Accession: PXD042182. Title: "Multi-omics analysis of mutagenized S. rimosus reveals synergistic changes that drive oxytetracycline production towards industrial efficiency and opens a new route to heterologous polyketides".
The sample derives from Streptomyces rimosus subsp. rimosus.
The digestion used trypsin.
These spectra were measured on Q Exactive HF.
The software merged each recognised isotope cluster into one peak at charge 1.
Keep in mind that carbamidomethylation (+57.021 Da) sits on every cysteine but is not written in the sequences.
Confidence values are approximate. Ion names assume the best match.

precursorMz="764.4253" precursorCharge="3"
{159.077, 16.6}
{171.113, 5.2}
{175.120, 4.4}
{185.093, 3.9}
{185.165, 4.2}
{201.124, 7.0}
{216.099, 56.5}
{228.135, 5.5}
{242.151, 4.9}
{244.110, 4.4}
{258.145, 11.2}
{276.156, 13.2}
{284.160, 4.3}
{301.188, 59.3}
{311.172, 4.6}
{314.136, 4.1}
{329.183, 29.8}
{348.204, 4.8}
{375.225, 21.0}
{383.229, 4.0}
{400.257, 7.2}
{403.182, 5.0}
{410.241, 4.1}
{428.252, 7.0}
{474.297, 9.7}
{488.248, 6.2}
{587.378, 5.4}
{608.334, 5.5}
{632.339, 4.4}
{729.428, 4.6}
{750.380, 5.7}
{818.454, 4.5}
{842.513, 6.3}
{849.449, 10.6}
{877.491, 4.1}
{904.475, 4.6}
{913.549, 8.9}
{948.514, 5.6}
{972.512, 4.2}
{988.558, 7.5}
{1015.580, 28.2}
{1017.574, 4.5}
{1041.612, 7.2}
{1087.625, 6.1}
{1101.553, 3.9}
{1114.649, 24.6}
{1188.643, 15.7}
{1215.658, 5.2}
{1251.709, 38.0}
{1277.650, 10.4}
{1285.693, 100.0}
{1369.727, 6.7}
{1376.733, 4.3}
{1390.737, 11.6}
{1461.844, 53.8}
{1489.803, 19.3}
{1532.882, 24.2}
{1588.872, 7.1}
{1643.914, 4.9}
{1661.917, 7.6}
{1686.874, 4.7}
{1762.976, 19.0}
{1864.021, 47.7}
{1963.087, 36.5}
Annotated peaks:
301.188 a4
216.099 b3
1461.844 y13
1864.021 y17
1251.709 y11
1963.087 y18
329.183 b4
1015.580 y9
1114.649 y10
1532.882 y14
375.225 y3
1762.976 y16
159.077 b2
276.156 y2
258.145 y2-18
474.297 y4
1661.917 y15
400.257 a5
201.124 int(VT)
428.252 b5
228.135 int(VQ)
587.378 y5
171.113 int(GI)
403.182 int(TTEA)
242.151 int(QL)
1643.914 y15-18
348.204 int(PIH)
1686.874 b17-18
311.172 b4-18
410.241 b5-18
Shortlist:
1. TGGIVTTEAPIHVSNVQLVVEK (confidence 99%)
PTMs: none
Calculated monoisotopic mass: 2290.2533 Da
Bond coverage: 15 of 21
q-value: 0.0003
Source protein: Large ribosomal subunit protein uL24 (rplX, A0ABY3Z3Q6)
Organism: Streptomyces rimosus
Neutral mass: 2290.254 Da
Residues the ladder does not order: T1-G2, P10-I11, S14-Q17, E21-K22